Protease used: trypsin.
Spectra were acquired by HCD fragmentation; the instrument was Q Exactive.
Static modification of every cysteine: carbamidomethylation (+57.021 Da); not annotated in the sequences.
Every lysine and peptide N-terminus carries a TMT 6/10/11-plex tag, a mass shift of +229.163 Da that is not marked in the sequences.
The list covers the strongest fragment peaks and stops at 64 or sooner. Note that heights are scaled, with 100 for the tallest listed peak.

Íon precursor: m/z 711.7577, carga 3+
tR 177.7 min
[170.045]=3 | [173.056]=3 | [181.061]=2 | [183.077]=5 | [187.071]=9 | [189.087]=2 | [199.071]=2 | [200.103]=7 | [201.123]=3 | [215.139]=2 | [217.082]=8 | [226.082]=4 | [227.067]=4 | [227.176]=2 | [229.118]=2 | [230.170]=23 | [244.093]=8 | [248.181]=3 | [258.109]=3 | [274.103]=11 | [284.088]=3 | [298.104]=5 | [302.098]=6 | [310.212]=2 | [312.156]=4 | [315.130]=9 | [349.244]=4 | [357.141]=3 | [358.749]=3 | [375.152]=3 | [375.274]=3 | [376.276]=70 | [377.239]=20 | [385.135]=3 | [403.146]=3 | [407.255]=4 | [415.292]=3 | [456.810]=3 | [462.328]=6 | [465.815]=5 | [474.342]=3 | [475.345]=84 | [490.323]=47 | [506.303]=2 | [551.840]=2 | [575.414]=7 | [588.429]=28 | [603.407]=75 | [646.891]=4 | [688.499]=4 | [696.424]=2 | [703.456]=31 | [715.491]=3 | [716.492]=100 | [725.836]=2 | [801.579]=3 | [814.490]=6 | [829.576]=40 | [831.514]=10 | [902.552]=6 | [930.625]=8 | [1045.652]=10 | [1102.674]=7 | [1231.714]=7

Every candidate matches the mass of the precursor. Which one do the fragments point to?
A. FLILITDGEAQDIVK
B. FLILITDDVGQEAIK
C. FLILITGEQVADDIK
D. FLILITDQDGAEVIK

The answer is FLILITDGEAQDIVK, option A. Matches (b and y ions) = 15 for A, 8 for B, 7 for C and 9 for D.

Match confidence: 0.99
Marked peaks:
m/z 173.056: internal-DG
m/z 187.071: internal-GE
m/z 189.087: internal-TD-CO
m/z 199.071: internal-TD-H2O
m/z 200.103: internal-AQ
m/z 201.123: internal-DI-CO
m/z 215.139: internal-IT
m/z 217.082: internal-TD
m/z 227.176: internal-LI
m/z 229.118: internal-DI
m/z 230.170: whole tag
m/z 244.093: internal-QD
m/z 258.109: internal-GEA
m/z 274.103: internal-TDG
m/z 284.088: internal-DGE-H2O
m/z 302.098: internal-DGE
m/z 315.130: internal-AQD
m/z 349.244: a1
m/z 376.276: y1
m/z 377.239: b1
m/z 403.146: internal-TDGE
m/z 407.255: y5-H2O^2+
m/z 462.328: a2
m/z 475.345: y2
m/z 490.323: b2
m/z 575.414: a3
m/z 588.429: y3
m/z 603.407: b3
m/z 688.499: a4
m/z 703.456: y4
m/z 716.492: b4
m/z 801.579: a5
m/z 814.490: y5-NH3
m/z 829.576: b5
m/z 831.514: y5
m/z 902.552: y6
m/z 930.625: b6
m/z 1045.652: b7
m/z 1102.674: b8
m/z 1231.714: b9